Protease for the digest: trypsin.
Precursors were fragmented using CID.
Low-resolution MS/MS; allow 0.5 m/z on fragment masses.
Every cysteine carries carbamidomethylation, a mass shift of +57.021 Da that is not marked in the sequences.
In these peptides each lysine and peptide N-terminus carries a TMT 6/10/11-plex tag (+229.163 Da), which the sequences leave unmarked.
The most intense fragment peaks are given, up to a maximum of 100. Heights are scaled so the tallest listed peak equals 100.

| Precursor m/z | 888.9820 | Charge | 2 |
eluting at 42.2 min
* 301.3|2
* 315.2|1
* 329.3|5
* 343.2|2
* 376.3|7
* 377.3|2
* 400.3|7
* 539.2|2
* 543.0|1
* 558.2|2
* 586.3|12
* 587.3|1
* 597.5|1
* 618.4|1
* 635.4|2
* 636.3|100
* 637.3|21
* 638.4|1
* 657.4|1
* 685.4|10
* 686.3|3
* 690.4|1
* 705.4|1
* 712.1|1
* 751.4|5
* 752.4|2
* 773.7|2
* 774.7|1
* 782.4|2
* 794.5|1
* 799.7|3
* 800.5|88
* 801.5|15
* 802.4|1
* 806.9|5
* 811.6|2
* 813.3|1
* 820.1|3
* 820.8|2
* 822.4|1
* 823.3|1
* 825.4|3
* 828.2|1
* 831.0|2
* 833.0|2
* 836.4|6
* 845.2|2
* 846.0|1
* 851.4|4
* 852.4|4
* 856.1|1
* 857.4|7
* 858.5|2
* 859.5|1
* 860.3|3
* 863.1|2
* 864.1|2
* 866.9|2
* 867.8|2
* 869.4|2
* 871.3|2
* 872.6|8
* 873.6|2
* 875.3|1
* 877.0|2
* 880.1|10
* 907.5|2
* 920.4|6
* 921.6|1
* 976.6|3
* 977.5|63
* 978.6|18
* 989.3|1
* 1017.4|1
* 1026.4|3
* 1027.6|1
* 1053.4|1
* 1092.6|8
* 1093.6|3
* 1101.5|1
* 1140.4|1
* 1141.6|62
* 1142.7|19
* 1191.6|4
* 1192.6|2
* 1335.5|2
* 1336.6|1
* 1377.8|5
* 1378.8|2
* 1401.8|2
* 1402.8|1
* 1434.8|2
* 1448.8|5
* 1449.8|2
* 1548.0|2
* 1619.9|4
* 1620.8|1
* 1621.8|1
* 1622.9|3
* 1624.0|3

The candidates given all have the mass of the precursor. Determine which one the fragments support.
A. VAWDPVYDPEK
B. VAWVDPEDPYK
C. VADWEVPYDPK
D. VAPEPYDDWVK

Option B: VAWVDPEDPYK.

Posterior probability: 99%
Peak identities: 329.3 (b(1)), 376.3 (y(1)), 377.3 (y(1) 13C), 400.3 (b(2)), 558.2 (a(3)), 586.3 (b(3)), 587.3 (b(3) 13C), 636.3 (y(3)), 637.3 (y(3) 13C), 685.4 (b(4)), 686.3 (b(4) 13C), 751.4 (y(4)), 752.4 (y(4) 13C), 800.5 (b(5)), 801.5 (b(5) 13C), 880.1 (precursor-H2O²⁺), 977.5 (y(6)), 978.6 (y(6) 13C), 1092.6 (y(7)), 1093.6 (y(7) 13C), 1141.6 (b(8)), 1142.7 (b(8) 13C), 1191.6 (y(8)), 1192.6 (y(8) 13C), 1377.8 (y(9)), 1378.8 (y(9) 13C), 1448.8 (y(10)), 1449.8 (y(10) 13C)